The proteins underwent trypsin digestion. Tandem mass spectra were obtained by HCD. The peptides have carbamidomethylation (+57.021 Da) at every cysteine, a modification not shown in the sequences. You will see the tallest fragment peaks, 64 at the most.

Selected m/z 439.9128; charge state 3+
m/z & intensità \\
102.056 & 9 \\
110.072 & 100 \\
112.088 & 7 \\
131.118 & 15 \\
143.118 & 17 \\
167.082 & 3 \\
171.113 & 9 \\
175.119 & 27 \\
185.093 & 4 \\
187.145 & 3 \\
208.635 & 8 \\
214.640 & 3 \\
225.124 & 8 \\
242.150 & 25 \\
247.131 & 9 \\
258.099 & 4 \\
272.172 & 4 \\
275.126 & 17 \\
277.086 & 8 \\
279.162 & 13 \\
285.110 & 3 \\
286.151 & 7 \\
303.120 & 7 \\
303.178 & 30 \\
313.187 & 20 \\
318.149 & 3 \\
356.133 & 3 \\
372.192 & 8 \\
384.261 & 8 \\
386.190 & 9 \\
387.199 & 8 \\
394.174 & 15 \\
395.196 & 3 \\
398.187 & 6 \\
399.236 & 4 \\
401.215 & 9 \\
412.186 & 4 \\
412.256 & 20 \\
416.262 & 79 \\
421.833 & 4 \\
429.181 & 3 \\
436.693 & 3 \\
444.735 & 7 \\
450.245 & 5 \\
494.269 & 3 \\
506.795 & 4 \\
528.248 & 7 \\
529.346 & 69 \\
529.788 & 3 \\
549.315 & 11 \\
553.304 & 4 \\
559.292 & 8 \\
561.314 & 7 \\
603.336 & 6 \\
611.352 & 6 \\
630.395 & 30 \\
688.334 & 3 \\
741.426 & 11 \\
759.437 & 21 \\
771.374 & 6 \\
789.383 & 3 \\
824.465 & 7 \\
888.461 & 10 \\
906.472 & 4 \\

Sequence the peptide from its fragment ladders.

The precursor, m/z 439.9128 with charge state 3+, has neutral mass 1316.717 Da.

In the y series, reading runs from the C-terminus and begins at water plus a proton (19.018):
y1 175.119: +156.101 = R
y2 303.178: +128.059 = Q
y3 416.262: +113.084 = L/I
y4 529.346: +113.084 = L/I
y5 630.395: +101.049 = T
y6 759.437: +129.042 = E
y7 906.472: +147.035 = M(+15.99)
MH+ exceeds the last y ion by 411.25, corresponding to a gap that this step does not resolve

b ions, from the N-terminus, starting at a proton (1.007):
b2 242.150: +241.143 = maybe L/I + Q; order not shown
b3 313.187: +71.037 = A
b4 412.256: +99.069 = V
b5 559.292: +147.036 = M(+15.99)
b6 688.334: +129.042 = E
b7 789.383: +101.049 = T

Partial sequence: <241.143>AVM(ox)ETLLQR. L is written for L/I.

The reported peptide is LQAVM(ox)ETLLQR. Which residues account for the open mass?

241.143: LQ, 241.143 by calculation
Peptide mass: 1316.712 Da (calculated).

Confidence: 0.99
Peak identities:
mz,ion
175.119,y1
303.178,y2
416.262,y3
208.635,y3^2
529.346,y4
630.395,y5
759.437,y6
906.472,y7
242.150,b2
313.187,b3
412.256,b4
559.292,b5
688.334,b6
789.383,b7
286.151,y2-17
399.236,y3-17
741.426,y6-18
888.461,y7-18
444.735,y7-18^2
494.269,y8-18^2
529.788,y9-18^2
225.124,b2-17
771.374,b7-18
384.261,a4
143.118,int AV-28
171.113,int AV
277.086,int M(ox)E
318.149,int AVM(ox)
102.056,Imm-E
112.088,Imm-R-17